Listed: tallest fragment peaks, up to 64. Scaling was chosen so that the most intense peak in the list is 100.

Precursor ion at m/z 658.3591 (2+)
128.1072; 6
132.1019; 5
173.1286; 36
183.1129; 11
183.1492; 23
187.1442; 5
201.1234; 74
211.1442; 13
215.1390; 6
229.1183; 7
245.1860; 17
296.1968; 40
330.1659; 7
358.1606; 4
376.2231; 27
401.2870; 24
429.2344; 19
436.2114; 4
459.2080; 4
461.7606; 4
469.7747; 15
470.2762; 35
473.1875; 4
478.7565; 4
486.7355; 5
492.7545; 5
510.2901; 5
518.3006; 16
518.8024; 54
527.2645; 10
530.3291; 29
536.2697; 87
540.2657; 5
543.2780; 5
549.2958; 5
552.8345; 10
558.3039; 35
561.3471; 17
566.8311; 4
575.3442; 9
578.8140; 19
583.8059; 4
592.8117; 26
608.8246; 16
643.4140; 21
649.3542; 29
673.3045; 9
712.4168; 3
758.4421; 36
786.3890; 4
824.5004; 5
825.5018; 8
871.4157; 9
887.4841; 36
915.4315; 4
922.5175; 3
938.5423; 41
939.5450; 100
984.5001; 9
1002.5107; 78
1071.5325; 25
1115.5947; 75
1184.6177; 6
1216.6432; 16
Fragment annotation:
536.2697,b9^2+
1002.5107,y8
1115.5947,y9
201.1234,b2
296.1968,b3-18
173.1286,a2
758.4421,y6
887.4841,y7
558.3039,y9^2+
649.3542,parent-18^2+
530.3291,y4
592.8117,b10^2+
1071.5325,b9
401.2870,y3
643.4140,y5
429.2344,b4
245.1860,y2
608.8246,y10^2+
1216.6432,y10
183.1129,b2-18
527.2645,b9-18^2+
673.3045,b6
984.5001,y8-18
330.1659,int. TLD
229.1183,int. LD
1184.6177,b10
215.1390,int. TL
492.7545,y8-18^2+
540.2657,b5-18
549.2958,y9-18^2+
187.1442,int. TL-28
132.1019,y1
459.2080,int. TLDE
786.3890,b7
358.1606,int. LDE
583.8059,b10-18^2+
473.1875,int. LDED
915.4315,b8
Peptide: VTLDEDLERIL (99%)
Modified residues: none
Elemental formula: C57H98N14O21
Backbone bonds with an ion: 10 of 10
Observed mass: 1314.704 Da
Order not shown by the fragments: none

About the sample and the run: Conditions of this sample: run type: standard. Precursor fragmentation: HCD. The sample consists of synthetic peptides.